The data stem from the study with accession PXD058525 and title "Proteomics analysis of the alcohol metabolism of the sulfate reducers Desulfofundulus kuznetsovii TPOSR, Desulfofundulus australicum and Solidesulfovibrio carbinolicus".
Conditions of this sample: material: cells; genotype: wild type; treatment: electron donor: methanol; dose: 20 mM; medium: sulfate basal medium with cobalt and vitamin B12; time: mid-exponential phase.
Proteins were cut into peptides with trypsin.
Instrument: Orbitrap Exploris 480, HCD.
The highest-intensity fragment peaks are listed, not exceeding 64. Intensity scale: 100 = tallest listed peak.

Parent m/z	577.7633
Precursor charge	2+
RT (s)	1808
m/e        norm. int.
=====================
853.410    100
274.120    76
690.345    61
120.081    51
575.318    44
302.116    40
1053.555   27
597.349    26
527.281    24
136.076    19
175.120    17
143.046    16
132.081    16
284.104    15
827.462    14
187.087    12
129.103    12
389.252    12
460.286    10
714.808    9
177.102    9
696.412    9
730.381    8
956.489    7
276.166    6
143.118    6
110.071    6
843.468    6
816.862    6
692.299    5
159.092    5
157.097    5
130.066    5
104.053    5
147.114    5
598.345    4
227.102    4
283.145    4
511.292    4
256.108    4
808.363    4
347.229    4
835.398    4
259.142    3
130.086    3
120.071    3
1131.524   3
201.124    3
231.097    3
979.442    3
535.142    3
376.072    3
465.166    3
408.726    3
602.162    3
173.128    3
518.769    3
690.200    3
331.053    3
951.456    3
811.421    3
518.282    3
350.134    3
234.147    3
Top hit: DWYDGELTR
Conf.: 0.99
Not ruled out: -
Modified residues: none
Formula: C51H71N13O18
Calculated monoisotopic mass: 1153.5040 Da
Precursor mass error: +7.0 ppm
Bonds covered: 6 of 8
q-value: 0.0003
Precursor neutral mass: 1153.512 Da
Stretches of unproven order: D1-W2, G5-E6
Annotated peaks: 136.076 Imm-Y, 159.092 Imm-W, 175.120 y1, 259.142 y2-NH3, 274.120 a2, 276.166 y2, 284.104 b2-H2O, 302.116 b2, 389.252 y3, 465.166 int(YDGE), 575.318 y5, 690.345 y6, 835.398 y7-H2O, 853.410 y7